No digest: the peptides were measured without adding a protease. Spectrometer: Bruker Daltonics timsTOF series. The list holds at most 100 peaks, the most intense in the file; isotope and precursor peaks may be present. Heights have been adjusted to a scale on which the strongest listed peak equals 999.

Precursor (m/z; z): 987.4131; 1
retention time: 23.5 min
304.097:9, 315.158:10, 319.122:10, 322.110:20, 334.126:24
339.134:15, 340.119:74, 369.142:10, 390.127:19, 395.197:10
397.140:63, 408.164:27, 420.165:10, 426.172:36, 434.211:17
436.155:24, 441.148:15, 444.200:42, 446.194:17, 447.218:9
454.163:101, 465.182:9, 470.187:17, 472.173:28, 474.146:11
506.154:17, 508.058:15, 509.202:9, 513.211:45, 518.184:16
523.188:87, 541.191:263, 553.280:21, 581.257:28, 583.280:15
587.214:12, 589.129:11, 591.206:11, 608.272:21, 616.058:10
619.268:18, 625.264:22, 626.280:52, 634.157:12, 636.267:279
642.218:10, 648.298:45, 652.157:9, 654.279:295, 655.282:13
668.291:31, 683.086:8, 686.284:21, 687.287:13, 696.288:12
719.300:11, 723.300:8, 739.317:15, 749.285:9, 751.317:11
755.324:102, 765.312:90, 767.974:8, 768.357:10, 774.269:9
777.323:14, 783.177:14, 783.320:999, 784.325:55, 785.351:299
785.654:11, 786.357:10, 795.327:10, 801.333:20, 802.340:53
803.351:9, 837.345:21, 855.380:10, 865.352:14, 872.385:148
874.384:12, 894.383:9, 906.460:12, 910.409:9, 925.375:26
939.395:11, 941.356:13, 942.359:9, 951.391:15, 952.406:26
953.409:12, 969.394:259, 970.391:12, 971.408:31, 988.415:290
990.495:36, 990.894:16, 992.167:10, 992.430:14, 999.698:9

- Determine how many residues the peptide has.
  The peptide is 9 residues long.

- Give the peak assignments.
  315.158 [GGSL internal]; 339.134 [SHGG internal]; 340.119 [b3]; 397.140 [b4]; 426.172 [a5]; 436.155 [b5-H2O]; 447.218 [y3]; 454.163 [b5]; 523.188 [b6-H2O]; 541.191 [b6]; 626.280 [a7]; 636.267 [b7-H2O]; 648.298 [y6]; 654.279 [b7]; 655.282 [b7 isotope]; 755.324 [a8]; 765.312 [b8-H2O]; 783.320 [b8]; 784.325 [b8 isotope]; 785.351 [y7]; 786.357 [y7 isotope]; 872.385 [y8]; 969.394 [p-H2O]; 970.391 [p-H2O isotope]

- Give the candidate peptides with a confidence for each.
  DSHGGSLEW
Reliability: almost certain